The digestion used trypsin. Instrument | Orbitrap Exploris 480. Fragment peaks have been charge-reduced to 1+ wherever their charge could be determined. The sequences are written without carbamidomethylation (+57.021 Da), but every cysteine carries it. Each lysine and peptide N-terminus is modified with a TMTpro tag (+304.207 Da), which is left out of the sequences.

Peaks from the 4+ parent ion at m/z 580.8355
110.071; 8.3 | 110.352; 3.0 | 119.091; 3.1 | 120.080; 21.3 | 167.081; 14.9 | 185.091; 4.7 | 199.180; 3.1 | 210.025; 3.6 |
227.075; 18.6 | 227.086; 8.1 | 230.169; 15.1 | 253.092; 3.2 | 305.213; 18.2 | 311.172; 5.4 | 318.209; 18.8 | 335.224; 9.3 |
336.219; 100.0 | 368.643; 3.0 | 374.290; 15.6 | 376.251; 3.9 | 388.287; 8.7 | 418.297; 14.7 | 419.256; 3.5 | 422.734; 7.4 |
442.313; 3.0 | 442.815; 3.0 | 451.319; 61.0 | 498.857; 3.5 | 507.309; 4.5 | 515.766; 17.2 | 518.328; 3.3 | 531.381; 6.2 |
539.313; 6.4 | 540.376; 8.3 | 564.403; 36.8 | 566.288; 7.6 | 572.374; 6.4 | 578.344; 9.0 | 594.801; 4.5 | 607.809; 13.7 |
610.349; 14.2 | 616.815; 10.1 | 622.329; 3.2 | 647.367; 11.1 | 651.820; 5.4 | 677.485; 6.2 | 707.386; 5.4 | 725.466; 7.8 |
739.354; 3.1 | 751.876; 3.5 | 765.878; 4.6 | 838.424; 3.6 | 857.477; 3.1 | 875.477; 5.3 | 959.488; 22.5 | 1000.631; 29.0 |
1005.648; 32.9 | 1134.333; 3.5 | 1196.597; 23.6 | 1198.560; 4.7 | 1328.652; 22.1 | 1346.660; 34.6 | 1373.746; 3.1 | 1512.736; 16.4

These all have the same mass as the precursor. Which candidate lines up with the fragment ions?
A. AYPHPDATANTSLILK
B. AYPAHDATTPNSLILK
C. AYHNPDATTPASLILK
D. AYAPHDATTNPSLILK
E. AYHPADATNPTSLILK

D (AYAPHDATTNPSLILK).

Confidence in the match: confident
What each peak is: imm. H 110.071, intact tag 305.213, b1 376.251, b5²⁺ 422.734, y1 451.319, b7²⁺ 515.766, b2 539.313, y2 564.403, b8²⁺ 566.288, b9-H2O²⁺ 607.809, b3 610.349, b9²⁺ 616.815, y3 677.485, b12²⁺ 765.878, b6 959.488, b10-H2O 1328.652, b10 1346.660, b12-H2O 1512.736